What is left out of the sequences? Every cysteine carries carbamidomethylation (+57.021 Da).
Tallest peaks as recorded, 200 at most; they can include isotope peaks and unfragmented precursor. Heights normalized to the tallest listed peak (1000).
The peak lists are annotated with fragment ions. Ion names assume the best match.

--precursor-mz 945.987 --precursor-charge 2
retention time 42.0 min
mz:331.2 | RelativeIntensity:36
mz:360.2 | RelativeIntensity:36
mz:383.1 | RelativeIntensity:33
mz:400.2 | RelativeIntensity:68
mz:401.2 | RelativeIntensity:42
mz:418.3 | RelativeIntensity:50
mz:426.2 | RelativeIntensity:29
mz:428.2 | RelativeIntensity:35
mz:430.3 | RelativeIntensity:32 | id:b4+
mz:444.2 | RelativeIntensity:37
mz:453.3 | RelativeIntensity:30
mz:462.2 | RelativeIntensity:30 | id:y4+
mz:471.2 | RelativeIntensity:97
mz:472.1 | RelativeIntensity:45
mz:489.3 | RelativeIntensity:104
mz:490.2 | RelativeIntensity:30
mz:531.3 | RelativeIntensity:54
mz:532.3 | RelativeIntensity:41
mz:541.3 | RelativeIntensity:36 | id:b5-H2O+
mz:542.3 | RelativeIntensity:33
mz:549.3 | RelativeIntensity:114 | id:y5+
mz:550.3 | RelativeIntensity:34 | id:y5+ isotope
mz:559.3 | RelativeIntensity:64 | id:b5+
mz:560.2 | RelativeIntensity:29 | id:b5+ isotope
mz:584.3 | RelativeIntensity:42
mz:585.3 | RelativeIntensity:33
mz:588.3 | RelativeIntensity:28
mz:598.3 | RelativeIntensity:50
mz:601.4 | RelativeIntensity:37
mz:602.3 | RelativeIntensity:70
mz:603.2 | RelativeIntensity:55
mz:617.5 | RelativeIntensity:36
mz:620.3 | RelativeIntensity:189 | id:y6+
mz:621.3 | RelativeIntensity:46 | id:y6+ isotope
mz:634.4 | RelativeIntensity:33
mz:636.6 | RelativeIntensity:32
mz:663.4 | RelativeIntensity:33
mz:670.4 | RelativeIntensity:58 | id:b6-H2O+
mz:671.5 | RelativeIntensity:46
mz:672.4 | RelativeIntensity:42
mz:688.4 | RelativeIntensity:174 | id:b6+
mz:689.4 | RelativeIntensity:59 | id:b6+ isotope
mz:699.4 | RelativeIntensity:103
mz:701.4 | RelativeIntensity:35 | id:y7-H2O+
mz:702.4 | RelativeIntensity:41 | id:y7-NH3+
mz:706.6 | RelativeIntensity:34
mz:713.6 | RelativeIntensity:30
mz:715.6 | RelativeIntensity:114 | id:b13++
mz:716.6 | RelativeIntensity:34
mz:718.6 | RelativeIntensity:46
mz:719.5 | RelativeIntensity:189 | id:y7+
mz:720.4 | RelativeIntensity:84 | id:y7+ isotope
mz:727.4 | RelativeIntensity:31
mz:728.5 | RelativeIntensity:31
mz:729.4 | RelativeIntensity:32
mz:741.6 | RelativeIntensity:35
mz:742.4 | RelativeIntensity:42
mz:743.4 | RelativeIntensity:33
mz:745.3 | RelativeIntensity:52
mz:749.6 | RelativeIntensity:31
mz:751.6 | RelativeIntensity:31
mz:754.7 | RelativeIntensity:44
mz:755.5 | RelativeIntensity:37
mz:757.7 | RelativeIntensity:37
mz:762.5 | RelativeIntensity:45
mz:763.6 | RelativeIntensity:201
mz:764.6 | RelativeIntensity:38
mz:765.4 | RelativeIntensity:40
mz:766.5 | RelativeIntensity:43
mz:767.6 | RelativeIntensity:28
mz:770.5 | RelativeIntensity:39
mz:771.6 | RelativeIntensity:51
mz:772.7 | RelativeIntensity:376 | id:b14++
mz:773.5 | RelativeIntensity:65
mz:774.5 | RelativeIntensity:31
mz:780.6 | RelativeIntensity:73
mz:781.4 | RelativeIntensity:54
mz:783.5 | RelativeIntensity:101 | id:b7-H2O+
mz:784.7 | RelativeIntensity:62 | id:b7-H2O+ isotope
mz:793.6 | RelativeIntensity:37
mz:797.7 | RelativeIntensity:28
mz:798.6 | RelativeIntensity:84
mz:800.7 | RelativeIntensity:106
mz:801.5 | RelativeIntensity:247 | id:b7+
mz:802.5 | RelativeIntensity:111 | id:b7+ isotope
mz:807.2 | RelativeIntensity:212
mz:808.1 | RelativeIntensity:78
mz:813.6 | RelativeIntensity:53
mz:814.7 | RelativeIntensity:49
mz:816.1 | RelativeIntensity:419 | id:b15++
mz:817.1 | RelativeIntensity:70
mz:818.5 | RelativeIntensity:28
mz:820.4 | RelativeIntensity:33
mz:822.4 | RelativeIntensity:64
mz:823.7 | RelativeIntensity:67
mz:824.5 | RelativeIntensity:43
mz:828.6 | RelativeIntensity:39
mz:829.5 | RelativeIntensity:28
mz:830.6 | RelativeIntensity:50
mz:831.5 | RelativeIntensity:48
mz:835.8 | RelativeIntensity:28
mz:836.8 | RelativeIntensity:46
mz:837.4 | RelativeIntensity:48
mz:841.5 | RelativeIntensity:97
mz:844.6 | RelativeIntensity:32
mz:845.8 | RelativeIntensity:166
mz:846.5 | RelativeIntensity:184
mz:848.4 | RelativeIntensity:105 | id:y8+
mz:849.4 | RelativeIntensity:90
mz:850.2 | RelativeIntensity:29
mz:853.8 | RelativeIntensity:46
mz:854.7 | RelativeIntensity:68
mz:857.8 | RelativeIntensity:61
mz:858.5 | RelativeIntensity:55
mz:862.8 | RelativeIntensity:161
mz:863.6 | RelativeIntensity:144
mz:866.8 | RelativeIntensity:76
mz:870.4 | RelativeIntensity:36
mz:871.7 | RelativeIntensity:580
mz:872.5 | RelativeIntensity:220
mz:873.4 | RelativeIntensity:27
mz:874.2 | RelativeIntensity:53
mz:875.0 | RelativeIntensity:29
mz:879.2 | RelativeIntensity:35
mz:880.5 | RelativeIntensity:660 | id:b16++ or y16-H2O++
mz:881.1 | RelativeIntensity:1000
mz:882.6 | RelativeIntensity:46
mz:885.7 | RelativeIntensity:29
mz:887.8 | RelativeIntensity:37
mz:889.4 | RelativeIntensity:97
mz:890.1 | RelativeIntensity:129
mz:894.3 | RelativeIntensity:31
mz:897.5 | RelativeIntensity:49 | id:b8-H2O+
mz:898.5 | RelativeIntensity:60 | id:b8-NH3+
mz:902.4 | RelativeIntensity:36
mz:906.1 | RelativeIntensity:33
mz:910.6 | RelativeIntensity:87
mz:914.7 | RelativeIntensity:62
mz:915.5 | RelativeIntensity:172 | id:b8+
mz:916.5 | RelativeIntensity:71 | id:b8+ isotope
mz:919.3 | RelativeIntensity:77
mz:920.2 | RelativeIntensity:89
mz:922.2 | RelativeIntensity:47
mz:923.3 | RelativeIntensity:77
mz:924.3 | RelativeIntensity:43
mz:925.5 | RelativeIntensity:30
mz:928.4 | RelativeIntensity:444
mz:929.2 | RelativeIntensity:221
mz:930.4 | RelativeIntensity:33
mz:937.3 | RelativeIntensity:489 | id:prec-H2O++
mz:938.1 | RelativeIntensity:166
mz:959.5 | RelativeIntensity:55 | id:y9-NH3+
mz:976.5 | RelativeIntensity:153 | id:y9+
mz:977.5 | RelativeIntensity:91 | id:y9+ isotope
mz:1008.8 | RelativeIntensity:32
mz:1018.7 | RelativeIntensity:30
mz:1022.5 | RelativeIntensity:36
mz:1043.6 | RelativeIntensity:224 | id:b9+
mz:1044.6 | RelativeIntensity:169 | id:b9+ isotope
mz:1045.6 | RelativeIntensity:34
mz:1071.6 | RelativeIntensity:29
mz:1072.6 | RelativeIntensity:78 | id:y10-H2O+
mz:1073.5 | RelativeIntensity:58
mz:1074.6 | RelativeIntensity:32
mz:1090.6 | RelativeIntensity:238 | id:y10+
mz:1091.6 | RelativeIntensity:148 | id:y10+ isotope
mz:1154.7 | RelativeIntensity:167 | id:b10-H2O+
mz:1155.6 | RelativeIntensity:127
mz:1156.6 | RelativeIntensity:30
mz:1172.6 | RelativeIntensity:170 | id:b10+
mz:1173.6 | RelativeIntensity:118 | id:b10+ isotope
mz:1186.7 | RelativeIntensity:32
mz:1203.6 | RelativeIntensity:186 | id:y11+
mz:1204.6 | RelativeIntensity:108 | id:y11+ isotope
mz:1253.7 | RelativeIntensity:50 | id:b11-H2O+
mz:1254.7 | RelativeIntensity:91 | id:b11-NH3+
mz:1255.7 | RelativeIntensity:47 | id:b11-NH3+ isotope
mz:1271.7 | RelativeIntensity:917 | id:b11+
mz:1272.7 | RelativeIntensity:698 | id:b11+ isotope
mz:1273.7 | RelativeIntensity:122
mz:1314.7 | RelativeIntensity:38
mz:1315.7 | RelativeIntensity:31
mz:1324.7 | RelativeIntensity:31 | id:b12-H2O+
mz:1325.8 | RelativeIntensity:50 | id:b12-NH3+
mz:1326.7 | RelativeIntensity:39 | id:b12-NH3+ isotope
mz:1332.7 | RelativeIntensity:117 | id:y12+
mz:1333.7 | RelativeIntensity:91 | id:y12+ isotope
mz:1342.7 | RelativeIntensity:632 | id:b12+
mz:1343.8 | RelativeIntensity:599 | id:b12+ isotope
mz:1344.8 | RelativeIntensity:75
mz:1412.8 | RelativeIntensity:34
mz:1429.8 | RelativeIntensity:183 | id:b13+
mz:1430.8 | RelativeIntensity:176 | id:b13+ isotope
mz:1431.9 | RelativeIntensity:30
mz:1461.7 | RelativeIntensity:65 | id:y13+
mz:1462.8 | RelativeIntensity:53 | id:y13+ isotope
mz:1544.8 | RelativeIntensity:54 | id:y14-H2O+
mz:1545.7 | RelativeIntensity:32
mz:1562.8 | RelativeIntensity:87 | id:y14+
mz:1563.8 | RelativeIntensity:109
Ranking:
1) LSKTEELNKEVASNSEL	0.99
Chemical formula: C79H135N21O32
Calculated monoisotopic mass: 1889.9582 Da
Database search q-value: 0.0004
Protein match: Keratin, type I cytoskeletal 16 (KRT16, P08779)
Measured neutral mass: 1889.959 Da
Order not shown by the fragments: L1-K3, E16-L17

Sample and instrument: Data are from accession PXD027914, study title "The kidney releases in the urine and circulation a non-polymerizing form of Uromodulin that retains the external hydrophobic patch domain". organism=Homo sapiens. Recorded for this sample: method: Orbitrap Fusion Lumos, chymotrypsin digest, CID. Peptides were generated by digestion with chymotrypsin. Fragmentation by CID. Fragment tolerance: 0.5 m/z.